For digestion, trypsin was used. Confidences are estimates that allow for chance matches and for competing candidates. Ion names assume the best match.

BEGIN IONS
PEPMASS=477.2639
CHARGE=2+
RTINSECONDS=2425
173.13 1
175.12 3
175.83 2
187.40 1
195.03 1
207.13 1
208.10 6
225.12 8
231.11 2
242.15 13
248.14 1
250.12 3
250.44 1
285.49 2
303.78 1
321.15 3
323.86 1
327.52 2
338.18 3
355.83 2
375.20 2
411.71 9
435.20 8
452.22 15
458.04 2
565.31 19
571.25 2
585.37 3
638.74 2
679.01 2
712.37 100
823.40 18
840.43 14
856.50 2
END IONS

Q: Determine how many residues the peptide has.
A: The peptide has 7 residues.

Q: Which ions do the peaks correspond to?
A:
175.12,y1
338.18,y2
452.22,y3
565.31,y4
712.37,y5
840.43,y6
242.15,b2
321.15,y2-NH3
435.20,y3-NH3
823.40,y6-NH3
225.12,b2-NH3
375.20,internal-FIN

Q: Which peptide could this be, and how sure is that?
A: LQFINYR
Match confidence: secure
Other candidates: none

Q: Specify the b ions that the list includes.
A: b2.

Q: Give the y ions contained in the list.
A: y1, y2, y3, y4, y5 and y6.

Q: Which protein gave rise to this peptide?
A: Small nuclear ribonucleoprotein-associated protein (At4g20440, A0A384KCA8), residues 10 to 16 (shared; other genes: 4).

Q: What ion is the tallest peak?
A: Peak at m/z 712.37, assigned y5: the last 5 residues (FINYR), charge 1+.